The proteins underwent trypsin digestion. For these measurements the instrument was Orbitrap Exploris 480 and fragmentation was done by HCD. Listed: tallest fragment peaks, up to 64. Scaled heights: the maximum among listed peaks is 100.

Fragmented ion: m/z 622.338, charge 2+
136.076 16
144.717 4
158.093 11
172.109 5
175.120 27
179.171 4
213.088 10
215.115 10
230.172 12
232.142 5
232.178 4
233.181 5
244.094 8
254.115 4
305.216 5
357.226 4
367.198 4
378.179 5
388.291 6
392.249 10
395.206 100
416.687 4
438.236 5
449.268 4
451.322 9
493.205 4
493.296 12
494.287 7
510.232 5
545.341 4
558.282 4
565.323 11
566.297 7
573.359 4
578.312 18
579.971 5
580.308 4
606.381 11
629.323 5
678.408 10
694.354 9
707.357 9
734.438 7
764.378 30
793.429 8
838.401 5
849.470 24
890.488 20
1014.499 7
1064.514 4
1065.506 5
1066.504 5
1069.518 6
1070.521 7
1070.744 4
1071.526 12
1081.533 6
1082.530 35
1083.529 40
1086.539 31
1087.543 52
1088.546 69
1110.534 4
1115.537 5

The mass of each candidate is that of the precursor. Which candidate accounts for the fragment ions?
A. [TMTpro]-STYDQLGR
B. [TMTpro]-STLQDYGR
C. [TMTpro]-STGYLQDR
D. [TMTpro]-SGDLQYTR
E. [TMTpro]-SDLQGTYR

B, i.e. [TMTpro]-STLQDYGR.

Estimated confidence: confident, 99%
Peak annotations: 136.076 is immonium Y | 158.093 is y1-NH3 | 175.120 is y1 | 215.115 is y2-NH3 | 232.142 is y2 | 305.216 is whole tag | 378.179 is y3-NH3 | 392.249 is b1 | 395.206 is y3 | 493.205 is y4-NH3 | 493.296 is b2 | 510.232 is y4 | 606.381 is b3 | 734.438 is b4 | 849.470 is b5